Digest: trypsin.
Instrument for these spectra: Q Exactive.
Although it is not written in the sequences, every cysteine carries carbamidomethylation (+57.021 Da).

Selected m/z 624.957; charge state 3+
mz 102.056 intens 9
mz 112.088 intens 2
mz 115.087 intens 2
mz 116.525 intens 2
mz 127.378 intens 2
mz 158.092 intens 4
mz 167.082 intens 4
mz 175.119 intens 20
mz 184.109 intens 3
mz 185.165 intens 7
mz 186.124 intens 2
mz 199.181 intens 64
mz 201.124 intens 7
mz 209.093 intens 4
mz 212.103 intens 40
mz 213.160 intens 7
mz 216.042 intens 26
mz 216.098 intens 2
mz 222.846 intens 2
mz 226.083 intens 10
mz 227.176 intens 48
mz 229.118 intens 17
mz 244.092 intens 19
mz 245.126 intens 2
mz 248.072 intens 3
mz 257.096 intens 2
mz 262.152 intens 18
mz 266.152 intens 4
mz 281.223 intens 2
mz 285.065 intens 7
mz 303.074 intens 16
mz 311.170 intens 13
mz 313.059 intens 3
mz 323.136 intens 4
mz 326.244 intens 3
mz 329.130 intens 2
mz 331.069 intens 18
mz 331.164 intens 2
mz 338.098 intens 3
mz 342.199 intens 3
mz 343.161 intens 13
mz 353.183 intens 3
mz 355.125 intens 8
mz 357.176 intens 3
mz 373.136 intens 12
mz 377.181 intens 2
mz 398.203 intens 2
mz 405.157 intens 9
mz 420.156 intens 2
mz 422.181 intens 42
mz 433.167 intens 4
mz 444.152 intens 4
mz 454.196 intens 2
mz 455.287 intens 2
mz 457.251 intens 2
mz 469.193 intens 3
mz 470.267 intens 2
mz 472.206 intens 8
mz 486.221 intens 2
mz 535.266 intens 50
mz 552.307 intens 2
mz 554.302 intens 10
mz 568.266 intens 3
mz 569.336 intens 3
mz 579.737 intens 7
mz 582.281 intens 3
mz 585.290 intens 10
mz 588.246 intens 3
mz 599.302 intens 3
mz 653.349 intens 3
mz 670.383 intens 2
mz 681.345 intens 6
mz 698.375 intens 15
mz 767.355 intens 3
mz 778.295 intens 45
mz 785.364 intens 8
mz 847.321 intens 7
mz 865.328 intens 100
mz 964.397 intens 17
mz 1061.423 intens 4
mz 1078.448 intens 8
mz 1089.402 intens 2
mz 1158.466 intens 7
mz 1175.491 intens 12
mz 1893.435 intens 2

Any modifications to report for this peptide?
Reportable modification: yes; phosphorylation on Y11.

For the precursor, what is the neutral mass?
With 1.00728 as the proton mass, (m/z − 1.00728) × 3 = 1871.849 Da.

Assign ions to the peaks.
102.056 imm. E
112.088 imm. R-NH3
158.092 y1-NH3
175.119 y1
184.109 internal PN-CO
185.165 internal LV-CO
199.181 a2
201.124 internal VE-CO
212.103 internal PN
213.160 internal LV
216.042 imm. Y(ph)
216.098 internal EN-CO
226.083 internal EN-H2O
227.176 b2
229.118 internal VE
244.092 internal EN
245.126 y2-NH3
248.072 internal CS
262.152 y2
303.074 internal SY(ph)-CO
311.170 internal PNV
313.059 internal SY(ph)-H2O
326.244 b3
331.069 internal SY(ph)
343.161 internal VEN
355.125 internal ENE-H2O
373.136 internal ENE
398.203 internal PNVS
405.157 y3-NH3
422.181 y3
433.167 y6++
444.152 internal SY(ph)I
455.287 b4
472.206 internal VENE
535.266 y4
552.307 b5-NH3
579.737 y9-NH3++
588.246 y9++
681.345 b6-NH3
698.375 b6
778.295 y5
847.321 y6-H2O
865.328 y6
964.397 y7
1078.448 y8
1158.466 y9-NH3
1175.491 y9

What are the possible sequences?
ILVENEPNVSY(ph)ICSR [0.99]

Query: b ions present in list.
b2, b3, b4 and b6.

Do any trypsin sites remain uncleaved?
None.

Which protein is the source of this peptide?
Protein kinase gsk3 (prk-1, V5ILY7), residues 185 to 199.

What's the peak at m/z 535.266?
m/z: 535.266 | Ion: y4 | Description: the last 4 residues (ICSR), charge 1+